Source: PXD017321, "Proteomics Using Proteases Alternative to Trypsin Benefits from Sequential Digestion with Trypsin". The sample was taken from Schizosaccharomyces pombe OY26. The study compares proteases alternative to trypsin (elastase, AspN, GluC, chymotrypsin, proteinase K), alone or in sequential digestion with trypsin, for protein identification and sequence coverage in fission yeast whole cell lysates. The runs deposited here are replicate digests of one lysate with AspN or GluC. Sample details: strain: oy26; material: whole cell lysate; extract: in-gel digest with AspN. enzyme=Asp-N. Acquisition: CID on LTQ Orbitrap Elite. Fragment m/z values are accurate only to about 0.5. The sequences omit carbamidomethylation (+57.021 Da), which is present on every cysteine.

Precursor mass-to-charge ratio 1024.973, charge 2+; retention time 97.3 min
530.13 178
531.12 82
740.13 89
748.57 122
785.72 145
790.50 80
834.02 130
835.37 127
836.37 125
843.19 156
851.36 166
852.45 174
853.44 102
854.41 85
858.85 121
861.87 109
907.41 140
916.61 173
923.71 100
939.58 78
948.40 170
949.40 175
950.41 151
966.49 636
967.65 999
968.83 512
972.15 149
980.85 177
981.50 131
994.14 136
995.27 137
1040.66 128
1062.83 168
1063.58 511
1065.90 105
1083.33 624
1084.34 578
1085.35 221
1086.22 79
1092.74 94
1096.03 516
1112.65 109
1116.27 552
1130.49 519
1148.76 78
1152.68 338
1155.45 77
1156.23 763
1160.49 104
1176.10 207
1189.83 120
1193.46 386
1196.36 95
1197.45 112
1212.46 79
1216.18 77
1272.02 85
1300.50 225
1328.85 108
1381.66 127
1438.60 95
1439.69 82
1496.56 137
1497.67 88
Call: DHCAKKLLPWMDGMFEA
Posterior probability: 90%
PTMs: only the fixed ones | Intensity explained: 25% | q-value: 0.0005 | From protein: Fructose-bisphosphate aldolase (fba1, P36580) | Protein's organism: Schizosaccharomyces pombe
Fragment ions:
- y(9), 1083.33
- y(10), 1196.36
- y(16)++, 967.65
- b(6), 740.13
- b(8), 966.49
- b(9), 1063.58
- b(7)-H2O, 835.37
- b(8)-H2O, 948.40
- b(8)-NH3, 949.40